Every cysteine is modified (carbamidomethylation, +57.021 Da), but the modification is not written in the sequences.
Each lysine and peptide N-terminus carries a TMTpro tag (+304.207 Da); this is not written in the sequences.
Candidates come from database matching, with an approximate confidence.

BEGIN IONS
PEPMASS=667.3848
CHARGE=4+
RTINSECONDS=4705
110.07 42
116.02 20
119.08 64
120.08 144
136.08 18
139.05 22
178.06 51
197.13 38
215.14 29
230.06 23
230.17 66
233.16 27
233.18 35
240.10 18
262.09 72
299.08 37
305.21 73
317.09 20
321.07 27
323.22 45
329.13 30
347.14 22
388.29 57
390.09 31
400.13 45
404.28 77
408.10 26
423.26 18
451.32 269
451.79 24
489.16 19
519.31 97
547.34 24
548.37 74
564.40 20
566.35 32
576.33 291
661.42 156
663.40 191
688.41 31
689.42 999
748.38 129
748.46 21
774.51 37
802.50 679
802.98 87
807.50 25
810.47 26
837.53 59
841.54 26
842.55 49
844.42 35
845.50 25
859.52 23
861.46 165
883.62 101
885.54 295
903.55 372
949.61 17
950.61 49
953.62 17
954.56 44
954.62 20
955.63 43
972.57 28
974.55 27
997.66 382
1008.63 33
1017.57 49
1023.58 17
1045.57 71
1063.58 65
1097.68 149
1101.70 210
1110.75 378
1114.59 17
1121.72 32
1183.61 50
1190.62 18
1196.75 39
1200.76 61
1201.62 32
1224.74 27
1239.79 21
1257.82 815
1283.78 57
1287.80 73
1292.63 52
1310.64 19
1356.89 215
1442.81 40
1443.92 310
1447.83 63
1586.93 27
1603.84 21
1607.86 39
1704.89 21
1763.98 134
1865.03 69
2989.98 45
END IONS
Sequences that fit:
  VDGLLTCCSVFINKK - 0.99
Formula: C100[13C]21H203N23[15N]6O32S2; Precursor mass error: -0.6 ppm; Matched intensity: 68%; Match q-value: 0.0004; From protein: N(G),N(G)-dimethylarginine dimethylaminohydrolase 1 (Ddah1, O08557); Position in protein: 268-282; Precursor neutral mass: 2665.510 Da
Annotation: 120.08 imm(F), 197.13 internal LT-H2O, 215.14 internal LT, 262.09 internal TC, 305.21 intact tag, 321.07 internal CC, 329.13 internal CSV-H2O, 347.14 internal CSV, 390.09 internal CCS-H2O, 404.28 b_1, 408.10 internal CCS, 451.32 y_1, 519.31 b_2, 576.33 b_3, 661.42 a_4, 689.42 b_4, 774.51 a_5, 802.50 b_5, 807.50 internal FINK, 883.62 y_2, 885.54 b_6-H2O, 903.55 b_6, 997.66 y_3, 1045.57 b_7-H2O, 1063.58 b_7, 1110.75 y_4, 1257.82 y_5, 1292.63 b_9-H2O, 1310.64 b_9, 1356.89 y_6, 1443.92 y_7, 1586.93 y_8-NH3, 1763.98 y_9, 1865.03 y_10

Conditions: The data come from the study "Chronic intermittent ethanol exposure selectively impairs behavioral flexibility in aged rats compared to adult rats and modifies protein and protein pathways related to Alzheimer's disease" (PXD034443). The biological material was derived from Rattus norvegicus. Sample details: material: hippocampus; time: young adult (8 weeks old at start); tmt mix: ethanol gavage and water gavage rats; fraction: 20. Digest: trypsin. MS instrument: Q Exactive HF.